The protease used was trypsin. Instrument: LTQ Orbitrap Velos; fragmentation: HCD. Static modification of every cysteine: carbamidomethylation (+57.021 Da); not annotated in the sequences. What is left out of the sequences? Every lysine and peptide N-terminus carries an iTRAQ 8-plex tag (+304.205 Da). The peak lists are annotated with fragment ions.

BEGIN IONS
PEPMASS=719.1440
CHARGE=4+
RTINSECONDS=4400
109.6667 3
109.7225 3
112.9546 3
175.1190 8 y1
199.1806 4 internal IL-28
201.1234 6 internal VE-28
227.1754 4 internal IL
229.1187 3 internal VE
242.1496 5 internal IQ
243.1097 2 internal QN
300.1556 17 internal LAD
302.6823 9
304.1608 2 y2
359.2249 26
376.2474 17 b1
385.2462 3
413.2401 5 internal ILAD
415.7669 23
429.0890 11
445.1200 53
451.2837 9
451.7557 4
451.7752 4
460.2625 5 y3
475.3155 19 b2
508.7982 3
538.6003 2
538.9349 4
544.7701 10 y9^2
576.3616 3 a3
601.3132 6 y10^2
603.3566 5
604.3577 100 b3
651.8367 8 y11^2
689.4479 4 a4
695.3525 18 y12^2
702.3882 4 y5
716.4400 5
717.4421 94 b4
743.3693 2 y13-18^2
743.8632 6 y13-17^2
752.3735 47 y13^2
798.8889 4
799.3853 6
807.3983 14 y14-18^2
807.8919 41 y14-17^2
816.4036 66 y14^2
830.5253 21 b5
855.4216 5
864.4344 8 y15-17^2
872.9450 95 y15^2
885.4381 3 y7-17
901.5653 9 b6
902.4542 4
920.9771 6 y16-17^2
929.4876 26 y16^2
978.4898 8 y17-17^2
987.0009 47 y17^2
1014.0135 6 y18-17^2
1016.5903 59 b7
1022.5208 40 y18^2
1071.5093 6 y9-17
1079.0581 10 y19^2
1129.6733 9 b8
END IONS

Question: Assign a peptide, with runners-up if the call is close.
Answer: AVEILADIIQNSTLGEAEIERER
Reliability: 0.99